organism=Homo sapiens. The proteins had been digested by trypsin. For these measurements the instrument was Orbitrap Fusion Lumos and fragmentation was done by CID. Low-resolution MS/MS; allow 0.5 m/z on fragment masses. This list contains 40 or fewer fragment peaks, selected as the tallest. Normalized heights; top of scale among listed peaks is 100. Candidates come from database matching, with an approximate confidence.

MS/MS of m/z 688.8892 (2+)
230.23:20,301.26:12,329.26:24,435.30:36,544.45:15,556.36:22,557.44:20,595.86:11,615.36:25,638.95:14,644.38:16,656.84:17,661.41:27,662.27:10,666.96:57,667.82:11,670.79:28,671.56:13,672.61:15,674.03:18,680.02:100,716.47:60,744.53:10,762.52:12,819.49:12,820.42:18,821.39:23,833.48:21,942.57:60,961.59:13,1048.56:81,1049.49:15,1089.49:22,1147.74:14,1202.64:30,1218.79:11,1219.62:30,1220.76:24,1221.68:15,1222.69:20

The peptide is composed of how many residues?
A total of 10 residues.

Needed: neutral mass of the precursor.
From (m/z − 1.00728) × 2 we get 1375.764 Da.

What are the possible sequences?
[+229.1629]-VSQATPEFLR
Estimated confidence: very high

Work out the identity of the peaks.
a1 = 301.26, b1 = 329.26, y3 = 435.30, b3 = 544.45, b4 = 615.36, y5-NH3 = 644.38, y5 = 661.41, y5 13C = 662.27, precursor-H2O++ = 680.02, b5 = 716.47, y6 = 762.52, y7 = 833.48, b7 = 942.57, y8 = 961.59, y9 = 1048.56, y9 13C = 1049.49, b8 = 1089.49, b9 = 1202.64

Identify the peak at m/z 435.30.
At m/z 435.30 the ion is y3, which denotes the last 3 residues (FLR), charge 1+.

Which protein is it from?
Protein-associating with the carboxyl-terminal domain of ezrin (SCYL3, Q8IZE3), residues 149 to 158.